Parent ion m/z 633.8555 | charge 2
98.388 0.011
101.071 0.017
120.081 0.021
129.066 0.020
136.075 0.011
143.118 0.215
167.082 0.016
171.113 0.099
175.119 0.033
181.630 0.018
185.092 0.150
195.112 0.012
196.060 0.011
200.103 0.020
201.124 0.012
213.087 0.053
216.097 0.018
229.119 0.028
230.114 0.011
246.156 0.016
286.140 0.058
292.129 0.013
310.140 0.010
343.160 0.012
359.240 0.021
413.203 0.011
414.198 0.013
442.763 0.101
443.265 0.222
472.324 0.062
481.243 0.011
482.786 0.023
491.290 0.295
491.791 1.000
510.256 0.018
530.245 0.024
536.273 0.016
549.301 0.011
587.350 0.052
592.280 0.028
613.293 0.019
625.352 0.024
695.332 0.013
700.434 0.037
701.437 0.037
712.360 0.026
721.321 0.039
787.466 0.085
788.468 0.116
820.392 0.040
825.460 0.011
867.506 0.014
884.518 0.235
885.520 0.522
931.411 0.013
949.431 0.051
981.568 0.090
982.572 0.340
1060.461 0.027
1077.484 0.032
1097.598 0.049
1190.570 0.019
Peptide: GIDPPSLDLLAR [0.99]
Calculated mass: 1265.6980 Da; Share of listed intensity explained: 31%; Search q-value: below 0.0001; Residues whose order the peaks leave open: G1-I2
Identified fragments:
175.119 y1
246.156 y2
359.240 y3
472.324 y4
587.350 y5
700.434 y6
787.466 y7
884.518 y8
442.763 y8^2
981.568 y9
491.290 y9^2
171.113 b2
286.140 b3
143.118 a2
310.140 internal DPP
413.203 internal PSLD
510.256 internal PPSLD

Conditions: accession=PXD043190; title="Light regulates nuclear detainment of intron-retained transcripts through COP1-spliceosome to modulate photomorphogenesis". The sample under study is from Arabidopsis thaliana. Conditions of this sample: genotype: DCS2 overexpression (YFP tag); treatment: immunoprecipitation bait DCS2 (YFP tag). The protein sample was treated with trypsin for digestion. Data were collected with HCD fragmentation on Orbitrap Fusion.